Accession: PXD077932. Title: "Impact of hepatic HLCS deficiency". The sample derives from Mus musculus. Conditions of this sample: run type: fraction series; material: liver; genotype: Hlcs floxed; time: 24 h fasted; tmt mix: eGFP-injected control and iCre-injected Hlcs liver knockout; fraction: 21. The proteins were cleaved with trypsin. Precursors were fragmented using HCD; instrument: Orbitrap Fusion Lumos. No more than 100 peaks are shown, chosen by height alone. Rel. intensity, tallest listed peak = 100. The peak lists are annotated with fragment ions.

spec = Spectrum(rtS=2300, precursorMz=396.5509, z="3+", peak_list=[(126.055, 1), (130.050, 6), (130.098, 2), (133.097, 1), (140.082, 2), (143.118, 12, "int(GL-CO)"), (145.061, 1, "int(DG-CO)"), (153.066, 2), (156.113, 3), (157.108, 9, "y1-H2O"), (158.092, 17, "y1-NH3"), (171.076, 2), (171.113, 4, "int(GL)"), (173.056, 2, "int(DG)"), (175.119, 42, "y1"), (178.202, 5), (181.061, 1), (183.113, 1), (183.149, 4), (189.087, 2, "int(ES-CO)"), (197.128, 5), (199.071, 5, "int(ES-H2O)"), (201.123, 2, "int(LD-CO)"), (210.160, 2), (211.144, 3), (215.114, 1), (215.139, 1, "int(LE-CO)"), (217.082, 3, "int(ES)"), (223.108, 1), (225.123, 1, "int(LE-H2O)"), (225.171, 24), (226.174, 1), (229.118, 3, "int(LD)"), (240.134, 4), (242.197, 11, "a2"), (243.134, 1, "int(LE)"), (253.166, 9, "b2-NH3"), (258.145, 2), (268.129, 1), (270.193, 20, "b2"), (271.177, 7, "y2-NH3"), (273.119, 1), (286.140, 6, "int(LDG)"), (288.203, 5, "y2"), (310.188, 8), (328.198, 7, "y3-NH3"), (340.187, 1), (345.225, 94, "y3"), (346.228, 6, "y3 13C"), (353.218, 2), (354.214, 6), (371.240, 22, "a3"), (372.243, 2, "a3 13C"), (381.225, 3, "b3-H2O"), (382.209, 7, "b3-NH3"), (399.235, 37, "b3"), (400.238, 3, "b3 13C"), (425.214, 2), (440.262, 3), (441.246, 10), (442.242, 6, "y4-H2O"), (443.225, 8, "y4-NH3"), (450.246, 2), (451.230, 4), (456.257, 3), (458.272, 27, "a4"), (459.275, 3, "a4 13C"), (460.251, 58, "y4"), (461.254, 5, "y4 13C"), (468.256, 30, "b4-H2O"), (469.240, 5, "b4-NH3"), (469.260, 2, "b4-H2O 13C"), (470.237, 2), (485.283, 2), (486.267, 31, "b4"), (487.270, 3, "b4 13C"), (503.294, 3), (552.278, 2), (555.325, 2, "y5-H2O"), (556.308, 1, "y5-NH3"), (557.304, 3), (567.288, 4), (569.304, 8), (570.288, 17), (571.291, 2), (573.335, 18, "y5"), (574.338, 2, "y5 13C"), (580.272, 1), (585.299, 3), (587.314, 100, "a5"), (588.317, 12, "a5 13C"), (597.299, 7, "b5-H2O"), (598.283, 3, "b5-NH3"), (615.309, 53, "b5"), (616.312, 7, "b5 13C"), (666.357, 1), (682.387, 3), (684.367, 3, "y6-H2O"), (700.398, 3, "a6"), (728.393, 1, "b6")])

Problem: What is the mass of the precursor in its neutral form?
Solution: It comes to 1186.631 Da, via (m/z − 1.00728) × 3.

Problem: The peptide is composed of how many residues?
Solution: The peptide has 10 residues.

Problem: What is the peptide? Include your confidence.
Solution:
- RLESELDGLR, near certain

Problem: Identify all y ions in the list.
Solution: y1, y2, y3, y4 and y5.

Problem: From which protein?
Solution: 3-hydroxyanthranilate 3,4-dioxygenase (Haao, Q78JT3), residues 108 to 117.